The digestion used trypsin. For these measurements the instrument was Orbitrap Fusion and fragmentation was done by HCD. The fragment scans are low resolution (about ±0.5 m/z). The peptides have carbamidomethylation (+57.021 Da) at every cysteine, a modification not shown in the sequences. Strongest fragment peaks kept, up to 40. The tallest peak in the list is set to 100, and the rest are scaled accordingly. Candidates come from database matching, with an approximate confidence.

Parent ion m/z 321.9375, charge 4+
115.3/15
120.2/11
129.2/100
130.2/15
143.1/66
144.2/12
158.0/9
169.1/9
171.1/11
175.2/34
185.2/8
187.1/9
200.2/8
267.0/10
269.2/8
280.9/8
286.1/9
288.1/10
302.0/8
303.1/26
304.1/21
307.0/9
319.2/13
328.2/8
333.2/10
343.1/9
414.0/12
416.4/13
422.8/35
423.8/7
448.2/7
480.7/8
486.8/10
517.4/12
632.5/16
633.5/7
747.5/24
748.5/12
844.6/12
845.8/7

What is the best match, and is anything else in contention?
GLAAKPDDTIKR (near certain, 99%)

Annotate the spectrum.
143.1 [a2]; 422.8 [y7^2]; 175.2 [y1]; 747.5 [y6]; 632.5 [y5]; 416.4 [y3]; 748.5 [y6 isotope]; 414.0 [y7-18^2]; 517.4 [y4]; 844.6 [y7]; 171.1 [b2]; 486.8 [y8^2]; 633.5 [y5 isotope]; 845.8 [y7 isotope]

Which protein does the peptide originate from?
Photosystem reaction center subunit H (BK022_23265, A0A1S1P1D8), residues 79 to 90.

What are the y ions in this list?
y1, y3, y4, y5, y6, y7 and y8.

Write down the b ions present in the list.
b2.

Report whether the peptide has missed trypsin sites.
The count is 1, after K11.